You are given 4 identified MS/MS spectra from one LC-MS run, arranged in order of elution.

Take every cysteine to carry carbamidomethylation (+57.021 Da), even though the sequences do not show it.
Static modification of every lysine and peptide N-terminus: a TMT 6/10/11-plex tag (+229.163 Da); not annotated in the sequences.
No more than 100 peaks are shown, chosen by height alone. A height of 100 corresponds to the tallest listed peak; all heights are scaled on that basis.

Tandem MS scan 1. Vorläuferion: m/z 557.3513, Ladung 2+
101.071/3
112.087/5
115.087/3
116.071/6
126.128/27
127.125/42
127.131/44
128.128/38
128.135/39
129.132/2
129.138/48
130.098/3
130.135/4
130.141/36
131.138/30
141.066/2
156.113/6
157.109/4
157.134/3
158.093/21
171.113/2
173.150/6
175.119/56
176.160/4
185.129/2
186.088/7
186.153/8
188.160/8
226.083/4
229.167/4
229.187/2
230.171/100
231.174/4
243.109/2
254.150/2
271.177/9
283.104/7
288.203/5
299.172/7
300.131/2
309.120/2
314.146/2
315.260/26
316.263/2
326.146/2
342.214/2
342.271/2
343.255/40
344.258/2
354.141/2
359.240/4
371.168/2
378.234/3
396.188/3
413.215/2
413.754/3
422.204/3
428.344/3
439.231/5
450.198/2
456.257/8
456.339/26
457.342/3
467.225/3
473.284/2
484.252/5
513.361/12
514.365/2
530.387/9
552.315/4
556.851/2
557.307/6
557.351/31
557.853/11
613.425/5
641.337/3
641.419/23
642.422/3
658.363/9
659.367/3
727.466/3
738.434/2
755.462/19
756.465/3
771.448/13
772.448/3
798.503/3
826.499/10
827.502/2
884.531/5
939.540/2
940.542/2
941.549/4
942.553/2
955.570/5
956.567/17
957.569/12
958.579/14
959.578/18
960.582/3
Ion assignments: 101.071 immonium Q; 112.087 immonium R-NH3; 126.128 reporter ion; 127.125 reporter ion; 127.131 reporter ion; 128.128 reporter ion; 128.135 reporter ion; 129.132 reporter ion; 129.138 reporter ion; 130.135 reporter ion; 130.141 reporter ion; 131.138 reporter ion; 157.109 y1-H2O; 157.134 AL-CO internal; 158.093 y1-NH3; 171.113 LG internal; 175.119 y1; 185.129 AL internal; 186.088 GQ internal; 230.171 tag ion; 231.174 tag ion M+1; 243.109 QN internal; 271.177 y2-NH3; 288.203 y2; 299.172 LGQ internal; 300.131 GQN internal; 314.146 QNA internal; 315.260 a1; 316.263 a1 M+1; 342.214 y3-NH3; 343.255 b1; 344.258 b1 M+1; 359.240 y3; 371.168 GQNA internal; 413.215 LGQN internal; 428.344 a2; 456.257 y4-NH3; 456.339 b2; 457.342 b2 M+1; 473.284 y4; 513.361 b3; 514.365 b3 M+1; 557.351 precursor^2; 557.853 precursor^2 M+1; 613.425 a4; 641.337 y6-NH3; 641.419 b4; 642.422 b4 M+1; 658.363 y6; 659.367 y6 M+1; 727.466 a5; 738.434 b5-NH3; 755.462 b5; 756.465 b5 M+1; 771.448 y7; 772.448 y7 M+1; 798.503 a6; 826.499 b6; 827.502 b6 M+1
Peptide matches:
  ILGQNALR, 0.99
Cleavages seen: 7 of 7 | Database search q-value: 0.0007

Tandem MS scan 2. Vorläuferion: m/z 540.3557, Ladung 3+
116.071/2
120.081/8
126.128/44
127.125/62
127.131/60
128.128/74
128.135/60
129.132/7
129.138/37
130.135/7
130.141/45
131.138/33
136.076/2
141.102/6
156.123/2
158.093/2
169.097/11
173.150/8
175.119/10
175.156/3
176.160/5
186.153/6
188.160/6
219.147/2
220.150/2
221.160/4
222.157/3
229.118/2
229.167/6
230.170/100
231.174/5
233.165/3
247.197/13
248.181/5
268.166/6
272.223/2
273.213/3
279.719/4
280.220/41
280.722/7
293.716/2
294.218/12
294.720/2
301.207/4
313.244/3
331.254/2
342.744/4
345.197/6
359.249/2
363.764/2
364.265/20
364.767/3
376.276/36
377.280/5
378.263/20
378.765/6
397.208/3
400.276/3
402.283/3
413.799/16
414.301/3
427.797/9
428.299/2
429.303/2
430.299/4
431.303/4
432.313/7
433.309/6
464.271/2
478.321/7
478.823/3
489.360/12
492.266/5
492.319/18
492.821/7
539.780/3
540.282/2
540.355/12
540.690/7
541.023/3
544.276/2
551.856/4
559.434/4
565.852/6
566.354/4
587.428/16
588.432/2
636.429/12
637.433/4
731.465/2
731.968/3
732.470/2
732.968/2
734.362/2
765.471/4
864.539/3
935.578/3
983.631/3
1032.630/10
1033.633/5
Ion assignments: 120.081 immonium F; 126.128 reporter ion; 127.125 reporter ion; 127.131 reporter ion; 128.128 reporter ion; 128.135 reporter ion; 129.132 reporter ion; 129.138 reporter ion; 130.135 reporter ion; 130.141 reporter ion; 131.138 reporter ion; 230.170 tag ion; 231.174 tag ion M+1; 268.166 PAV internal; 294.218 b1^2; 294.720 b1^2 M+1; 342.744 b2^2; 359.249 y1-NH3; 376.276 y1; 377.280 y1 M+1; 378.263 b3^2; 378.765 b3^2 M+1; 397.208 PAVE internal; 427.797 b4^2; 428.299 b4^2 M+1; 489.360 y2; 492.319 b5^2; 492.821 b5^2 M+1; 540.355 precursor^3; 540.690 precursor^3 M+1; 541.023 precursor^3 M+2; 544.276 PAVEF internal; 559.434 a1; 565.852 b6^2; 566.354 b6^2 M+1; 587.428 b1; 588.432 b1 M+1; 636.429 y3; 637.433 y3 M+1; 765.471 y4; 864.539 y5; 935.578 y6; 983.631 b5; 1032.630 y7; 1033.633 y7 M+1
Peptide matches:
  KPAVEFIK, 0.99
Cleavages seen: 7 of 7 | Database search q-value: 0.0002 | Taxon: Emiliania huxleyi

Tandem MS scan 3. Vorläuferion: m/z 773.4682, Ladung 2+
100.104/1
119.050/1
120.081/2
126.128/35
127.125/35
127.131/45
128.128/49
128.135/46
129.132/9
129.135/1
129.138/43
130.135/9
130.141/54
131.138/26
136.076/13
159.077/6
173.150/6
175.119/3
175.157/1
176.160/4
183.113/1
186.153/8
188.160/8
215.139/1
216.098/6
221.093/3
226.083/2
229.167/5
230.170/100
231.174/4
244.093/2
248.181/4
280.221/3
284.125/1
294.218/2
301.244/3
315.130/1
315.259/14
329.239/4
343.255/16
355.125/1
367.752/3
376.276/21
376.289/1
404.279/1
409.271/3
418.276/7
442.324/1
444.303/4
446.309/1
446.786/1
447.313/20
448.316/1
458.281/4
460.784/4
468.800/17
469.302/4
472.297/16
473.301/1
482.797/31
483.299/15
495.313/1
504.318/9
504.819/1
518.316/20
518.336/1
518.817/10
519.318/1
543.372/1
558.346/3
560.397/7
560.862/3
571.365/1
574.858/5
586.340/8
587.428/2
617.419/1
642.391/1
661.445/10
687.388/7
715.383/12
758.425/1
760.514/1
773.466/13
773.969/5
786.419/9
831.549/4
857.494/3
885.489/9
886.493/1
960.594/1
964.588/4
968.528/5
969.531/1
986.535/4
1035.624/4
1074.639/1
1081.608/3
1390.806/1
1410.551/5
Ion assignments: 126.128 reporter ion; 127.125 reporter ion; 127.131 reporter ion; 128.128 reporter ion; 128.135 reporter ion; 129.132 reporter ion; 129.135 reporter ion; 129.138 reporter ion; 130.135 reporter ion; 130.141 reporter ion; 131.138 reporter ion; 230.170 tag ion; 231.174 tag ion M+1; 315.130 NEA internal; 315.259 a1; 343.255 b1; 376.276 y1; 444.303 a2; 447.313 y2; 448.316 y2 M+1; 472.297 b2; 473.301 b2 M+1; 543.372 y3-NH3; 558.346 a3; 560.397 y3; 586.340 b3; 661.445 y4; 687.388 a4; 715.383 b4; 758.425 a5; 760.514 y5; 773.466 precursor^2; 773.969 precursor^2 M+1; 786.419 b5; 831.549 y6; 857.494 a6; 885.489 b6; 886.493 b6 M+1; 960.594 y7; 968.528 b7-H2O; 969.531 b7-H2O M+1; 986.535 b7; 1074.639 y8; 1081.608 b8-H2O
Peptide matches:
  IENEAVTLAK, 0.99
Cleavages seen: 9 of 9 | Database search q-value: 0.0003 | Taxon: Emiliania huxleyi

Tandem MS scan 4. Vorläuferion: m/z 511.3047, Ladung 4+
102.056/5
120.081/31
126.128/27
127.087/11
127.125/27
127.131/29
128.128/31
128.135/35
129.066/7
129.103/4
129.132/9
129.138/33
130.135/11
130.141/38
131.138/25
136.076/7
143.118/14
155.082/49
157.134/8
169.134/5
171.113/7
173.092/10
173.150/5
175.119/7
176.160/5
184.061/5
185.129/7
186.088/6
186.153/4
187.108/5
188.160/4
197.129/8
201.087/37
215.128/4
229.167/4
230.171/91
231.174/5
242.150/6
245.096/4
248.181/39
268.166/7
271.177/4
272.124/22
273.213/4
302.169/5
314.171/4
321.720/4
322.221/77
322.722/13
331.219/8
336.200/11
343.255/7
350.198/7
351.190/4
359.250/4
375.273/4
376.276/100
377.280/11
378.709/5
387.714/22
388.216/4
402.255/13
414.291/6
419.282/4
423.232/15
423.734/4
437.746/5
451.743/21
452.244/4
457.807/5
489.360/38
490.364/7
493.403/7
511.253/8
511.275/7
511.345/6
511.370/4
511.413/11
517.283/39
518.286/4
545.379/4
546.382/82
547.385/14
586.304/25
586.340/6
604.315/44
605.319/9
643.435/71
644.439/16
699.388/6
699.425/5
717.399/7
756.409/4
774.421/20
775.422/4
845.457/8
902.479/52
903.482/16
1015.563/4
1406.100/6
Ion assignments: 102.056 immonium E; 126.128 reporter ion; 127.087 PG-CO internal; 127.125 reporter ion; 127.131 reporter ion; 128.128 reporter ion; 128.135 reporter ion; 129.066 GA internal; 129.132 reporter ion; 129.138 reporter ion; 130.135 reporter ion; 130.141 reporter ion; 131.138 reporter ion; 143.118 LG-CO internal; 155.082 PG internal; 157.134 LA-CO internal; 171.113 LG internal; 173.092 AE-CO internal; 185.129 LA internal; 186.088 GAG internal; 201.087 AE internal; 230.171 tag ion; 231.174 tag ion M+1; 242.150 LGA internal; 268.166 IPG internal; 272.124 AEA internal; 314.171 LAE internal; 322.221 y4^2; 322.722 y4^2 M+1; 331.219 b1; 359.250 y1-NH3; 376.276 y1; 377.280 y1 M+1; 402.255 b2; 489.360 y2; 490.364 y2 M+1; 517.283 b3; 518.286 b3 M+1; 546.382 y3; 547.385 y3 M+1; 586.304 b4-H2O; 604.315 b4; 605.319 b4 M+1; 643.435 y4; 644.439 y4 M+1; 699.388 b5-H2O; 717.399 b5; 756.409 b6-H2O; 774.421 b6; 775.422 b6 M+1; 845.457 b7; 902.479 b8; 903.482 b8 M+1; 1015.563 b9
Peptide matches:
  TADSLGAGLAEAIPGLK, 0.99
Cleavages seen: 13 of 16 | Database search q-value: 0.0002

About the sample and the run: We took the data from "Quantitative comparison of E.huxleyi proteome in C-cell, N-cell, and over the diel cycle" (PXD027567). Sample organism: Emiliania huxleyi. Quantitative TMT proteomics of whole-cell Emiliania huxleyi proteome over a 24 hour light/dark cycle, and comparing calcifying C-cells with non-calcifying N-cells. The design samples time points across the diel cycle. The proteins underwent trypsin digestion. MS2 spectra: HCD, acquired on Q Exactive HF.